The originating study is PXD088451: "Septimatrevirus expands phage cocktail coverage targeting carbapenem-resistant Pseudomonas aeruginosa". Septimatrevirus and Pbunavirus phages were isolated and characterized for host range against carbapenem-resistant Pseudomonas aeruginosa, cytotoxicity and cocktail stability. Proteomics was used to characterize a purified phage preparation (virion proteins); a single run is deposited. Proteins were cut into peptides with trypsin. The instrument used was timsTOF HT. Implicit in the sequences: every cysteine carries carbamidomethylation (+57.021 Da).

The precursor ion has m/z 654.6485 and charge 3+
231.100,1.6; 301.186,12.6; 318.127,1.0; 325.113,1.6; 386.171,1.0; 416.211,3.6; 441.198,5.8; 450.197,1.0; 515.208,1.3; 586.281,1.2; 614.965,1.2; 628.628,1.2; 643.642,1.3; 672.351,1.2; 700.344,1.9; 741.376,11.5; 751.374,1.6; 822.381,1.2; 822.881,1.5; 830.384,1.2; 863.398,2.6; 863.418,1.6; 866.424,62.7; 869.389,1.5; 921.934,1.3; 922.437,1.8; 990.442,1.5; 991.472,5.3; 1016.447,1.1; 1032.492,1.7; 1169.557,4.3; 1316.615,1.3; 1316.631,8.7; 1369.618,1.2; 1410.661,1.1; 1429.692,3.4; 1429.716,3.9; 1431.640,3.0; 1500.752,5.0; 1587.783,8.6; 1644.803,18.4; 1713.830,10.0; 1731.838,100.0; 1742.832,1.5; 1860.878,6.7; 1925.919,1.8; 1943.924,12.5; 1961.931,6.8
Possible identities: {"TESGSAIFHYQPEVDPGK": "99%"}
Formula: C87H128N22O30
Theoretical neutral mass: 1960.9167 Da
Matched peaks: 231.100 is b2, 301.186 is y3, 318.127 is b3, 416.211 is y4, 441.198 is internal-PEVD, 515.208 is b6-H2O, 741.376 is y7, 822.381 is b15-H2O++, 822.881 is b15-H2O++ 13C, 866.424 is y16++, 921.934 is y17-H2O++, 922.437 is y17-NH3++, 1032.492 is y9, 1169.557 is y10, 1316.631 is y11, 1429.716 is y12, 1500.752 is y13, 1587.783 is y14, 1644.803 is y15, 1713.830 is y16-H2O, 1731.838 is y16, 1860.878 is y17, 1961.931 is precursor